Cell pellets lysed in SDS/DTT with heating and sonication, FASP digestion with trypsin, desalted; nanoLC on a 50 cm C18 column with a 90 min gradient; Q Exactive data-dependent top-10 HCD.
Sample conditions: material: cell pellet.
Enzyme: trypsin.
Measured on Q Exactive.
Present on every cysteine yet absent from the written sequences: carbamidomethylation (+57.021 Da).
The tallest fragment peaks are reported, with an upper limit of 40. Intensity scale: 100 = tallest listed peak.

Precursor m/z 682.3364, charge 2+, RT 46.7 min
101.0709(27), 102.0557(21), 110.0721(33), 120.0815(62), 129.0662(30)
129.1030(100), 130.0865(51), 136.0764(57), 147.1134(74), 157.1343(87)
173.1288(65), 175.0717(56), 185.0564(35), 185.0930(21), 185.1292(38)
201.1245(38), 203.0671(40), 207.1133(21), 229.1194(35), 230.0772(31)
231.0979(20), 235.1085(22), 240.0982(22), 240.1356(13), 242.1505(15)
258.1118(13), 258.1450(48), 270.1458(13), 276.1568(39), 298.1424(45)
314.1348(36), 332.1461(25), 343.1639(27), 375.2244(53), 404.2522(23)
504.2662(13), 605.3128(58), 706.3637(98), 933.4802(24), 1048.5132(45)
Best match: DSIDNLTTEVEK
Confidence: 0.99
PTMs: none; Precursor mass error: +5.0 ppm; Intensity explained: 68%; Observed mass: 1362.658 Da; Stretches of unproven order: D1-S2, N5-L6
Ion assignments: 102.0557 -> imm. E | 129.1030 -> y1-H2O | 130.0865 -> y1-NH3 | 147.1134 -> y1 | 173.1288 -> internal-SI-CO | 175.0717 -> a2 | 185.0564 -> b2-H2O | 201.1245 -> internal-SI | 203.0671 -> b2 | 229.1194 -> internal-ID | 230.0772 -> internal-DN | 231.0979 -> internal-TE | 258.1450 -> y2-H2O | 276.1568 -> y2 | 298.1424 -> b3-H2O | 314.1348 -> internal-TTE-H2O | 332.1461 -> internal-TTE | 343.1639 -> internal-IDN | 375.2244 -> y3 | 504.2662 -> y4 | 605.3128 -> y5 | 706.3637 -> y6 | 933.4802 -> y8 | 1048.5132 -> y9